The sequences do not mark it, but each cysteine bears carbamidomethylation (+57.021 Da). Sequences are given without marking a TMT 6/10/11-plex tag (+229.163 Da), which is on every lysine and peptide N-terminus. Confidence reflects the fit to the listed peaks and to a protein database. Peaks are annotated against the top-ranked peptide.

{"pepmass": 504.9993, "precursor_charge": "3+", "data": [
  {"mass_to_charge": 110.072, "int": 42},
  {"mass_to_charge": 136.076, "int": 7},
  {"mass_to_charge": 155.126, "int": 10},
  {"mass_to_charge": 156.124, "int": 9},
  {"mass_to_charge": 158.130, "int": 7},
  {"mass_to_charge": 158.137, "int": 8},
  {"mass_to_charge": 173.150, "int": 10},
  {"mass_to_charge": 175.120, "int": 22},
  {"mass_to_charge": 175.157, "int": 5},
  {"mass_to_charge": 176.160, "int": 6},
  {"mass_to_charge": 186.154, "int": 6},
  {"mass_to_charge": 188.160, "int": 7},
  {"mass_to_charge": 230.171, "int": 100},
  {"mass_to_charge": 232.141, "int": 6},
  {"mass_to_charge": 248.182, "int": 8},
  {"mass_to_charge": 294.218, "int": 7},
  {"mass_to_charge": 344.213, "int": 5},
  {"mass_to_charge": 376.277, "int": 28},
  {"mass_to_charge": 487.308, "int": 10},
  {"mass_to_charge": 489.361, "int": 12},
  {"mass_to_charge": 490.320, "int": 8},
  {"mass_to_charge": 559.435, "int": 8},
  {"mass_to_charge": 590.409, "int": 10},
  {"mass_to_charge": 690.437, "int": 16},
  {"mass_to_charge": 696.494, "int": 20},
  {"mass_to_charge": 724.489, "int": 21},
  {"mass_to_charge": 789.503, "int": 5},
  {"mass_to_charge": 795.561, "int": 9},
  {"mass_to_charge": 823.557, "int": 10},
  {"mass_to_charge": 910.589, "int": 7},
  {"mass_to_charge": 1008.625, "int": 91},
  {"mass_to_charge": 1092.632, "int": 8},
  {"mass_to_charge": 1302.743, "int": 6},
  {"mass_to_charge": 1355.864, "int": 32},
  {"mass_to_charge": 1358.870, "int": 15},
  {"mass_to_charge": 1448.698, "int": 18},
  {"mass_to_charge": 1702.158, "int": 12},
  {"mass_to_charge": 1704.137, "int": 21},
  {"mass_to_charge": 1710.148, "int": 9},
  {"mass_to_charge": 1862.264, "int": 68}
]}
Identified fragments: 376.277 -> y1 | 490.320 -> y2 | 690.437 -> y4 | 789.503 -> y5 | 294.218 -> b1^2+ | 724.489 -> b2 | 823.557 -> b3 | 910.589 -> b4 | 559.435 -> a1 | 696.494 -> a2 | 795.561 -> a3 | 110.072 -> Imm-H | 230.171 -> tag ion
Best candidate: KHVSLNK, probability 0.99
Formula: C60[13C]12H124N15[15N]3O16 | Theoretical neutral mass: 1511.9756 Da | Cleavages seen: 6 of 6 | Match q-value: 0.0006 | Protein match: DNA-dependent protein kinase catalytic subunit (PRKDC, P78527) | Residues: 1141-1147 | Protein's organism: Homo sapiens | Residues the ladder does not order: none

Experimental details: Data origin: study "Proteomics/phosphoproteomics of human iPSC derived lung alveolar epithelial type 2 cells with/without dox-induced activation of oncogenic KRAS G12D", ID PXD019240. The biological source of the sample is Homo sapiens. Sample details: strain: iPSC line with NKX2-1 GFP and SFTPC tdTomato reporters; material: iPSC-derived alveolar epithelial type 2 cells; genotype: doxycycline-inducible KRAS G12D in AAVS1; extract: whole proteome; tmt mix: doxycycline vs vehicle. Proteolysis: trypsin. Instrument: Q Exactive HF-X. Charge deconvolution was applied to those fragments whose charge was readable.